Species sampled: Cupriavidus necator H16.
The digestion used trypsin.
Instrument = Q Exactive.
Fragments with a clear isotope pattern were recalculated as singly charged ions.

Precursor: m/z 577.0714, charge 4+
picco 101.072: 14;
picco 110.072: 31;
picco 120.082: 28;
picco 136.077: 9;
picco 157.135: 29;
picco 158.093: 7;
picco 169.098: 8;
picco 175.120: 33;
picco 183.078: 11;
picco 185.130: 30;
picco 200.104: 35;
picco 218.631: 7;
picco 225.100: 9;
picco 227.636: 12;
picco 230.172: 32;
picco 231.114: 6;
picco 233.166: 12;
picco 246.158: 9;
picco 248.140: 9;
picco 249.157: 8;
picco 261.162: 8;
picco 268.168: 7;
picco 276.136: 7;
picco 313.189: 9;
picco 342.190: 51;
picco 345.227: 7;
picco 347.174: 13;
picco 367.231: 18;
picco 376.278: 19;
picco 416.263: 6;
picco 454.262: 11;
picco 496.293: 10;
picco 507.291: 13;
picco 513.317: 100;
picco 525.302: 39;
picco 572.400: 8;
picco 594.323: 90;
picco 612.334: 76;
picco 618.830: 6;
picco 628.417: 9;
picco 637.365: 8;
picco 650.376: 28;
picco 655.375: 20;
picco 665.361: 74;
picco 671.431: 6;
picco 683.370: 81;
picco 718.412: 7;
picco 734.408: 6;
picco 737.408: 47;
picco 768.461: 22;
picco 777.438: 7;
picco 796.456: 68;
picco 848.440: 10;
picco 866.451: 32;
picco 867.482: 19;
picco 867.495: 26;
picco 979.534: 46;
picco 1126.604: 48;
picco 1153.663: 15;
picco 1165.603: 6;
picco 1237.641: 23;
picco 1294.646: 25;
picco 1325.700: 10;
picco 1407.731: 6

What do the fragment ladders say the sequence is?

The precursor, m/z 577.0714 with charge state 4+, has neutral mass 2304.256 Da.

From the C-terminus, the y series, with water plus one proton (19.018) as its origin:
y1 175.120: +156.102 = R
y2 246.158: +71.038 = A
y3 345.227: +99.069 = V
y4 416.263: +71.036 = A
y5 513.317: +97.054 = P
y6 650.376: +137.059 = H
y7 737.408: +87.032 = S
y8 866.451: +129.043 = E
y9 979.534: +113.083 = L/I
y10 1126.604: +147.070 = F
y12 1325.700: +199.096 = tentatively A + Q, order unknown
Beyond the last y ion, up to the whole peptide (MH+): 979.56 = a gap, not read here

b ladder from the N-terminus, baseline proton = 1.007:
b1 367.231: +366.224 = H with the terminal +229.16
b2 454.262: +87.031 = S
b3 525.302: +71.040 = A
b4 612.334: +87.032 = S
b5 683.370: +71.036 = A
b6 796.456: +113.086 = L/I
b7 867.495: +71.039 = A

Joining the ladders at b 867.495 and y 1325.700: 113.08 = L/I

Sequence with mass gaps: [TMT6plex]-HSASALAL<199.096>FLESHPAVAR. L stands for leucine or isoleucine, which have the same mass.

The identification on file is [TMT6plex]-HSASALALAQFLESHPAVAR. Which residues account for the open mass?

AQ weighs 199.096, for the gap of 199.096.
Whole peptide: calculated 2304.254 Da, measured 2304.256.

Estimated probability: 99%
Peaks accounted for:
101.072,Q immonium
110.072,H immonium
120.082,F immonium
157.135,internal-AL-28
158.093,y1-17
169.098,internal-PA
175.120,y1
185.130,internal-AL
200.104,internal-AQ
218.631,b2-18(2+)
225.100,internal-SH
227.636,b2(2+)
230.172,whole tag
233.166,internal-FL-28
246.158,y2
248.140,internal-QF-28
261.162,internal-FL
268.168,internal-PAV
276.136,internal-QF
313.189,internal-LAQ
342.190,b5(2+)
345.227,y3
347.174,internal-AQF
367.231,b1
416.263,y4
454.262,b2
496.293,y5-17
507.291,b3-18
513.317,y5
525.302,b3
612.334,b4
618.830,y11-18(2+)
650.376,y6
655.375,a5
665.361,b5-18
683.370,b5
737.408,y7
768.461,a6
796.456,b6
848.440,y8-18
866.451,y8
867.495,b7
979.534,y9
1126.604,y10
1237.641,y11-17
1325.700,y12